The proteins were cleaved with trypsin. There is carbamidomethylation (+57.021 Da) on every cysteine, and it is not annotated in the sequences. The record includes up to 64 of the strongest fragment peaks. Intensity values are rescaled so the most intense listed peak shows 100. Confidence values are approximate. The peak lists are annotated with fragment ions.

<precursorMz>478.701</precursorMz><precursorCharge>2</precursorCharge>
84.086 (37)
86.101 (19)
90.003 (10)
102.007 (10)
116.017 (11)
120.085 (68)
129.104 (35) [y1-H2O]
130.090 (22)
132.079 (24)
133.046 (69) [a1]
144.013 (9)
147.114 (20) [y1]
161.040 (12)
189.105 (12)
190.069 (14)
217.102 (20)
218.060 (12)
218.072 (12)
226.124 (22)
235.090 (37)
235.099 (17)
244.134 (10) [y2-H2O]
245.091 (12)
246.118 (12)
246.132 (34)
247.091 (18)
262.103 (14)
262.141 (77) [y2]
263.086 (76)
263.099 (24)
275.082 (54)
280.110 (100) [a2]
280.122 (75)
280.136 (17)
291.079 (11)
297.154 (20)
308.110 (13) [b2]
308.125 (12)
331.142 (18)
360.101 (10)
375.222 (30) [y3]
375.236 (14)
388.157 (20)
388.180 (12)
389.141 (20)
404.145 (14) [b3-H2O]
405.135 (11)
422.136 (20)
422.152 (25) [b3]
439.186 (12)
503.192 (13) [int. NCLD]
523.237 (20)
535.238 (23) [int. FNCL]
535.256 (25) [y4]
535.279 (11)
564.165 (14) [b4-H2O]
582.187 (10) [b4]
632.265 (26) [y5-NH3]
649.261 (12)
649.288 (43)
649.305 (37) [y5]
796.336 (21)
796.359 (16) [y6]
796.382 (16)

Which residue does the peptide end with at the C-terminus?
Residue: lysine (K).

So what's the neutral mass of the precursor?
Take the m/z, subtract 1.00728, multiply what remains by 2, and you get 955.387 Da.

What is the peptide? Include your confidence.
CFNCLDK
Estimated probability: 99%

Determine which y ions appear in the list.
y1, y2, y3, y4, y5 and y6.

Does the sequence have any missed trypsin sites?
No missed cleavages.

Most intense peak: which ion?
That's a2 at m/z 280.110, in other words the first 2 residues (CF), charge 1+, minus CO.